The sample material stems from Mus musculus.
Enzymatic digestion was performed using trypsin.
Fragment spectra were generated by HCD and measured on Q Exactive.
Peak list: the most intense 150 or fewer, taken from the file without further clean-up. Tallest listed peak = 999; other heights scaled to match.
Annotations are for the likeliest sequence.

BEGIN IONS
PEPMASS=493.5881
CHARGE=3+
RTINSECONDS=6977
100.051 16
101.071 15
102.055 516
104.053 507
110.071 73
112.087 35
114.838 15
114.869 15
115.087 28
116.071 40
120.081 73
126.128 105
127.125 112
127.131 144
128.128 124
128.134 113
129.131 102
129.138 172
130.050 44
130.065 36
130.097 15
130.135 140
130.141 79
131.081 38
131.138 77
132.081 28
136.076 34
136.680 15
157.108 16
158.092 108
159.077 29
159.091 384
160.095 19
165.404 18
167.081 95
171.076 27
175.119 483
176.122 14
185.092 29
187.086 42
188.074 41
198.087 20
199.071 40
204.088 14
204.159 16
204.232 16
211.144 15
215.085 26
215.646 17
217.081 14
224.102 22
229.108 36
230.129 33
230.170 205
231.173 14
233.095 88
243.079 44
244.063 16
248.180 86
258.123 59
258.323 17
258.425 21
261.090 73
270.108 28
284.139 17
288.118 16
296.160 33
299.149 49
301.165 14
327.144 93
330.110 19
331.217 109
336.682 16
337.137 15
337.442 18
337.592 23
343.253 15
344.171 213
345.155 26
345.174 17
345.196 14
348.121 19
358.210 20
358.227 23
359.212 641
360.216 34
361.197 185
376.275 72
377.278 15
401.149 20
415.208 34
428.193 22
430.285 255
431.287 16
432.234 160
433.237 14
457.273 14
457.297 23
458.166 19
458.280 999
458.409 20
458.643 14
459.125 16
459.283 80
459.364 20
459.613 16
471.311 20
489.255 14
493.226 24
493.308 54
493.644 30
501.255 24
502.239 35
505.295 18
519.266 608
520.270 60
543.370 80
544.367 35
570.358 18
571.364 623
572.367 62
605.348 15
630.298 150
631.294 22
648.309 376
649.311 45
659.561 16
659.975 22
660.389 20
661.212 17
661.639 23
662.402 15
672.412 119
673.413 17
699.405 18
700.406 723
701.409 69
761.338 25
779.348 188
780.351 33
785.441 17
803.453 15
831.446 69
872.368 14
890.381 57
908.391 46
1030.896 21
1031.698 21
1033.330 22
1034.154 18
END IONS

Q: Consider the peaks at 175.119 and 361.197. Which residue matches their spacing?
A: Taking the difference yields 186.078, in agreement with tryptophan (W), residue mass 186.079.

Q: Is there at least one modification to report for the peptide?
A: Yes. Modification entry: a TMT 6/10/11-plex tag on the N-terminus.

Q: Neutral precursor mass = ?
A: 1477.742 Da [(m/z − 1.00728) × 3].

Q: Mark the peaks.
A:
102.055,immonium E
104.053,immonium M
112.087,immonium R-NH3
126.128,tag reporter
127.125,tag reporter
127.131,tag reporter
128.128,tag reporter
128.134,tag reporter
129.131,tag reporter
129.138,tag reporter
130.135,tag reporter
130.141,tag reporter
131.081,int. SA-CO
131.138,tag reporter
157.108,y1-H2O
158.092,y1-NH3
159.077,int. SA
159.091,immonium W
160.095,immonium W isotope
175.119,y1
176.122,y1 isotope
199.071,int. ES-H2O
217.081,int. ES
230.129,int. AW-CO
230.170,tag ion
231.173,tag ion isotope
233.095,int. EM-CO
243.079,int. EM-H2O
258.123,int. AW
261.090,int. EM
270.108,int. ESA-H2O
288.118,int. ESA
327.144,int. SAW-H2O
330.110,int. MES-H2O
331.217,a1
344.171,y2-NH3
345.155,int. SAW
345.174,y2-NH3 isotope
348.121,int. MES
359.212,b1
360.216,b1 isotope
361.197,y2
415.208,y3-NH3
430.285,a2
431.287,a2 isotope
432.234,y3
433.237,y3 isotope
458.280,b2
501.255,y4-H2O
502.239,y4-NH3
519.266,y4
520.270,y4 isotope
543.370,a3
571.364,b3
572.367,b3 isotope
630.298,y5-H2O
648.309,y5
649.311,y5 isotope
672.412,a4
673.413,a4 isotope
700.406,b4
701.409,b4 isotope
761.338,y6-H2O
779.348,y6
780.351,y6 isotope
803.453,a5
831.446,b5
890.381,y7-H2O
908.391,y7

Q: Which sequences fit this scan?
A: {"(tmt)-EVLEMESAWR": "99%"}